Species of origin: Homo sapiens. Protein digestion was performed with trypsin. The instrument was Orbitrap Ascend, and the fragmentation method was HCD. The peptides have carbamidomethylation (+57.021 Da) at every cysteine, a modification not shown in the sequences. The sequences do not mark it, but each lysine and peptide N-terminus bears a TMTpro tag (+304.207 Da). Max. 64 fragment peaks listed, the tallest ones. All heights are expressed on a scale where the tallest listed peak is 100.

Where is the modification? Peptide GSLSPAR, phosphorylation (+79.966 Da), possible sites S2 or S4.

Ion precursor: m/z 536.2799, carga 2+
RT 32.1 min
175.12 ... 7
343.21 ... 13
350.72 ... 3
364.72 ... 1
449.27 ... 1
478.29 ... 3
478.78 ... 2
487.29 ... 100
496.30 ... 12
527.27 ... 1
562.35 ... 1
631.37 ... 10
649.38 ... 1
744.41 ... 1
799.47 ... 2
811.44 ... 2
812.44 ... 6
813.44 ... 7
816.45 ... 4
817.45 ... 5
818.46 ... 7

S4 carries the modification: GSLS(+79.97)PAR. The modification must be on S4, not on S2, to fit b2 at 449.27 and b3 at 562.35.

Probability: 98%
Peak annotations: 175.12 y1, 343.21 y3, 449.27 b2, 487.29 precursor-H3PO4(2+), 527.27 precursor-H2O(2+), 562.35 b3, 631.37 b4-H3PO4, 799.47 b6-H3PO4